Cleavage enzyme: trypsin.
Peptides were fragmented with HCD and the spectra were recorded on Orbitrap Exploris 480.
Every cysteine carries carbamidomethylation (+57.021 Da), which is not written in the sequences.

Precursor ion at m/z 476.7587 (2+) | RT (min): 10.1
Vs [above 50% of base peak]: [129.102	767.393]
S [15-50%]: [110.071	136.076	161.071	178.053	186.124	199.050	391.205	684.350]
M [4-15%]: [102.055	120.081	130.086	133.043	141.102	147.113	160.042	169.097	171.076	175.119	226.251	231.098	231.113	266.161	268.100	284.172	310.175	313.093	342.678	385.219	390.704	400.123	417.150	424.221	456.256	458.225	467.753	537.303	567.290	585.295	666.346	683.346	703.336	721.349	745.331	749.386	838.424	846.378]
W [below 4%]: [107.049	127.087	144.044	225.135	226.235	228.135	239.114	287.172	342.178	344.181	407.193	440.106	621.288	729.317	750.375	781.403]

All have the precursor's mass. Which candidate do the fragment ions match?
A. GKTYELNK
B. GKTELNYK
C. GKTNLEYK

B; GKTELNYK. Matched b and y ions stand at 5 for A, 8 for B and 6 for C.

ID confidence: 0.99
Annotated peaks: 102.055 imm. E, 129.102 y1-H2O, 130.086 y1-NH3, 136.076 imm. Y, 147.113 y1, 169.097 b2-NH3, 186.124 b2, 287.172 b3, 310.175 y2, 344.181 TEL internal, 407.193 y3-NH3, 424.221 y3, 458.225 TELN internal, 467.753 p-H2O²⁺, 537.303 y4, 666.346 y5, 749.386 y6-H2O, 767.393 y6